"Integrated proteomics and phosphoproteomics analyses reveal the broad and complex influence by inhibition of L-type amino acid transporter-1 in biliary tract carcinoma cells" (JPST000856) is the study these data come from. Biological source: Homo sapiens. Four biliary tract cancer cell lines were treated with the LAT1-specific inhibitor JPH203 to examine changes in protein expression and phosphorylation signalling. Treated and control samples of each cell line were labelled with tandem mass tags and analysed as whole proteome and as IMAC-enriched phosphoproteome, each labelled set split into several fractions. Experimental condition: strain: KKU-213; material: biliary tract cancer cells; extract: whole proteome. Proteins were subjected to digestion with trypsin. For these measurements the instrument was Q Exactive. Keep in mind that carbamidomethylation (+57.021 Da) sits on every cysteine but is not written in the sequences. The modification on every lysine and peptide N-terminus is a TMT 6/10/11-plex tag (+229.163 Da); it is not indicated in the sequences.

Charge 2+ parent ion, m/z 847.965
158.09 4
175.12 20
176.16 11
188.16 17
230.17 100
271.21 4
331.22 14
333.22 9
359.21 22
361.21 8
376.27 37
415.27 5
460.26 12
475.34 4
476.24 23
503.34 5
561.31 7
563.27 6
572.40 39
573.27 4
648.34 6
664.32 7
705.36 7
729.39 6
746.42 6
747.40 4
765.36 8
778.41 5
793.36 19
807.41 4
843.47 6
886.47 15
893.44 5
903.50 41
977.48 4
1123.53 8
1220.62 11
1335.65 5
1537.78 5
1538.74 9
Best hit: ETTSGTSTEPVK (confidence 99%)
Modified residues: only the fixed ones | Monoisotopic mass: 1693.9140 Da | Explained intensity: 49% | Bond coverage: 9 of 11 | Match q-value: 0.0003 | Precursor neutral mass: 1693.915 Da | Order not shown by the fragments: T6-S7, T8-E9
Annotated peaks: 376.27 (y1), 475.34 (y2), 572.40 (y3), 359.21 (b1), 460.26 (b2), 561.31 (b3), 648.34 (b4), 705.36 (b5), 893.44 (b7), 1123.53 (b9), 331.22 (a1), 230.17 (cleaved tag)